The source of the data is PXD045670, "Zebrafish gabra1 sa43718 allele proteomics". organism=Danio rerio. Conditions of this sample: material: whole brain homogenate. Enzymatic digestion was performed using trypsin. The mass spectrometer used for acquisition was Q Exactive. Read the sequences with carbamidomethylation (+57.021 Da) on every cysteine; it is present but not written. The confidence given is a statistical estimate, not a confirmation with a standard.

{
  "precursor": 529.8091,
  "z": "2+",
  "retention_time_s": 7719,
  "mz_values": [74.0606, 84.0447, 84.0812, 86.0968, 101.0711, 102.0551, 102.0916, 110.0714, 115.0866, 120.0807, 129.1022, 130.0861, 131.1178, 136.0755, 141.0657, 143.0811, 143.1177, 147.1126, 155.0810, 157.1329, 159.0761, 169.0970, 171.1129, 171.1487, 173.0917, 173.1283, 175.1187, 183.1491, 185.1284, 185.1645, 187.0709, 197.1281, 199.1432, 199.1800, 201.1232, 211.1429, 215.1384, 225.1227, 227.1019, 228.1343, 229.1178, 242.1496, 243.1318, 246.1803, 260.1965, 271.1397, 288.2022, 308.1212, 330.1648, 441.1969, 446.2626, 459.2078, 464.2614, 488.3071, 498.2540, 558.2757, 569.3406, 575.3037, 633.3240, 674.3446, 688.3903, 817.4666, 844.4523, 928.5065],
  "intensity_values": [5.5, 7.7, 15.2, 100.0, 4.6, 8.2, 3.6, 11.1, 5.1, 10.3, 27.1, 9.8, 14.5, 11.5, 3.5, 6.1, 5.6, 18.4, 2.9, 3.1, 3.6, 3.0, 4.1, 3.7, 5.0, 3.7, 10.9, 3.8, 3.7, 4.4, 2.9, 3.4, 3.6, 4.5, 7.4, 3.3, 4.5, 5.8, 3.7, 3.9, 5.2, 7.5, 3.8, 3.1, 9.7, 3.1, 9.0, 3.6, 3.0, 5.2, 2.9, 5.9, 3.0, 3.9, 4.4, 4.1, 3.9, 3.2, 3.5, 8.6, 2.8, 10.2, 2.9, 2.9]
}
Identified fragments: 147.11 is y1 +K, 260.20 is y2 +I, 488.31 is y4 +EV, 817.47 is y7 +SEI, 242.15 is b2 +LQ, 129.10 is y1-H2O, 130.09 is y1-NH3, 464.26 is y8-H2O++, 225.12 is b2-NH3, 441.20 is b4-NH3, 330.16 is int. SEI, 459.21 is int. SEIE, 84.04 is immonium E-H2O, 84.08 is immonium K-NH3, 86.10 is immonium L/I, 101.07 is immonium Q, 102.06 is immonium E
Ranked matches:
- LQSEIEVIK - 0.99
Modifications: none
Molecular formula: C47H83N11O16
Protein: Keratin, type II cytoskeletal 8 isoform X1 (si:dkey-222f2.1, F1RDG4)
Location: 305-313
Taxon: Danio rerio
Neutral mass: 1057.604 Da